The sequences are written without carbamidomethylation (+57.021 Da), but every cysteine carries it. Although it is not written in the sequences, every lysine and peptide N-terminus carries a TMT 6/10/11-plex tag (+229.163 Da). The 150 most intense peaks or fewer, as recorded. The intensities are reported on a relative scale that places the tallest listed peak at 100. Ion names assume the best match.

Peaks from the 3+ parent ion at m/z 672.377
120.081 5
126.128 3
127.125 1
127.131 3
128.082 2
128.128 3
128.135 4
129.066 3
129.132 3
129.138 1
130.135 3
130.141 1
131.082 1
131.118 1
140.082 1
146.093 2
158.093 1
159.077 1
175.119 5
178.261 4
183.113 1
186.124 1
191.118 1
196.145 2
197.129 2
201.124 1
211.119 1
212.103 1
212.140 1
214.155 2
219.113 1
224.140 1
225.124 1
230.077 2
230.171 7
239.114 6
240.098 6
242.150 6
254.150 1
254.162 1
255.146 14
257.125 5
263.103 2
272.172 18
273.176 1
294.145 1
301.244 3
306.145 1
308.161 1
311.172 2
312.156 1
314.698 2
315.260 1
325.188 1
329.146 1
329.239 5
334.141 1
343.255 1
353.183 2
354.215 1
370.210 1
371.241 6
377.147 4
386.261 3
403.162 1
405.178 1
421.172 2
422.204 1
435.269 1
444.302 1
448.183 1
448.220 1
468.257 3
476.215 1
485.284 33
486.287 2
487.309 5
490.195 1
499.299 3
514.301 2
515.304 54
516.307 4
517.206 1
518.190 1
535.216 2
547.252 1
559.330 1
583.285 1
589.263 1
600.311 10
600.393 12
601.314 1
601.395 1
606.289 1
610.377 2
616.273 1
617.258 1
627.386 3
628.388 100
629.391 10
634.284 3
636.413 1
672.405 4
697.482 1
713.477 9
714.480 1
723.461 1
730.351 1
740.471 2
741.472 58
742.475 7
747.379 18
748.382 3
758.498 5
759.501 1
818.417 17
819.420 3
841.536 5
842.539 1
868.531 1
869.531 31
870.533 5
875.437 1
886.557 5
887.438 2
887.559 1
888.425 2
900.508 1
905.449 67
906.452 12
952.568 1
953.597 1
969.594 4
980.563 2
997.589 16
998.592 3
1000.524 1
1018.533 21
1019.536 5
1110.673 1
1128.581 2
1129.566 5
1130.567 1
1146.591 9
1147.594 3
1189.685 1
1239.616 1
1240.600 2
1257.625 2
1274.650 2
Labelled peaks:
  120.081 imm(F)
  126.128 tag reporter
  127.125 tag reporter
  127.131 tag reporter
  128.128 tag reporter
  128.135 tag reporter
  129.132 tag reporter
  129.138 tag reporter
  130.135 tag reporter
  130.141 tag reporter
  131.082 internal SA-CO
  158.093 y1-NH3
  159.077 internal SA
  175.119 y1
  183.113 internal IS-H2O
  186.124 y3++
  191.118 internal AF-CO
  197.129 internal VP
  201.124 internal IS
  214.155 internal LQ-CO
  219.113 internal AF
  230.077 internal DN
  230.171 intact tag
  242.150 internal LQ
  254.162 y2-H2O
  255.146 y2-NH3
  257.125 internal QQ
  263.103 internal FD
  272.172 y2
  273.176 y2 isotope
  301.244 a1
  306.145 internal SAF
  311.172 internal NVP
  329.146 internal DNV
  329.239 b1
  334.141 internal AFD
  354.215 y3-NH3
  370.210 internal LQQ
  371.241 y3
  377.147 internal FDN
  386.261 b2
  421.172 internal SAFD
  448.183 internal AFDN
  468.257 y4-NH3
  476.215 internal FDNV
  485.284 y4
  486.287 y4 isotope
  487.309 a3
  515.304 b3
  516.307 b3 isotope
  583.285 y5-NH3
  600.311 y5
  600.393 a4
  601.314 y5 isotope
  601.395 a4 isotope
  610.377 b4-H2O
  628.388 b4
  629.391 b4 isotope
  713.477 a5
  714.480 a5 isotope
  723.461 b5-H2O
  730.351 y6-NH3
  741.472 b5
  742.475 b5 isotope
  747.379 y6
  748.382 y6 isotope
  818.417 y7
  819.420 y7 isotope
  841.536 a6
  842.539 a6 isotope
  869.531 b6
  870.533 b6 isotope
  887.438 y8-H2O
  888.425 y8-NH3
  905.449 y8
  906.452 y8 isotope
  969.594 a7
  980.563 b7-NH3
  997.589 b7
  998.592 b7 isotope
  1000.524 y9-H2O
  1018.533 y9
  1019.536 y9 isotope
  1110.673 b8
  1128.581 y10-H2O
  1129.566 y10-NH3
  1130.567 y10-NH3 isotope
  1146.591 y10
  1147.594 y10 isotope
  1257.625 y11-NH3
  1274.650 y11
Call: VGELLQQISAFDNVPR
Certainty: high
Elemental formula: C87[13C]4H148N23[15N]O27
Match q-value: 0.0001
Protein's organism: Cricetulus griseus

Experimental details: Material from Cricetulus griseus was analysed. The sample: tmt channels: CHO-K1-IgG cells, CHL-YN-IgG cells, lung tissue (triplicates); fraction: 24. Proteins were proteolysed with trypsin. Fragment spectra were generated by HCD and measured on Orbitrap Fusion Lumos.